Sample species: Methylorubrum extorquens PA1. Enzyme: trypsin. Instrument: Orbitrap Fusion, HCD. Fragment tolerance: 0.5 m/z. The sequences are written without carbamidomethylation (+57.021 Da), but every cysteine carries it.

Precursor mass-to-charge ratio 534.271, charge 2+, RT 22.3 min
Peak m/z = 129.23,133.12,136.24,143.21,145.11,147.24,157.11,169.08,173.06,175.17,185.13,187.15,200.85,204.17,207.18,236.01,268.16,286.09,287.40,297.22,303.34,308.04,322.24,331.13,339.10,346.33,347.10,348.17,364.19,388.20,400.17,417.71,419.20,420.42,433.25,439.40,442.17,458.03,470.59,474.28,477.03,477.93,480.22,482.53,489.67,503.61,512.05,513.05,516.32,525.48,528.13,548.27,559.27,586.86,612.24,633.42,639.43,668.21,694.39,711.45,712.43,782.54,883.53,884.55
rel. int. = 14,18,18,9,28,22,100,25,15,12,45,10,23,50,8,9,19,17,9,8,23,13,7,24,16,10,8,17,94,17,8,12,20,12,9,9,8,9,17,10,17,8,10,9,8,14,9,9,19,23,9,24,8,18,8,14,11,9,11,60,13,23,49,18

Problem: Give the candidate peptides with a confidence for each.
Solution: {"AITAYEASGGK": 0.99}

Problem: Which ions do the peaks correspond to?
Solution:
Y immonium: 136.24
y1: 147.24
a2: 157.11
b2: 185.13
y2-17: 187.15
y2: 204.17
b3-18: 268.16
b3: 286.09
b4-18: 339.10
y4: 348.17
y5: 419.20
y9^2: 442.17
precursor-18^2: 525.48
y6: 548.27
y7: 711.45
y7 iso1: 712.43
y8: 782.54
y9: 883.53
y9 iso1: 884.55

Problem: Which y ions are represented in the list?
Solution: y1, y2, y4, y5, y6, y7, y8 and y9.

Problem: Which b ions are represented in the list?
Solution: b2 and b3.

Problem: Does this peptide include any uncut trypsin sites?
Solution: No site was missed.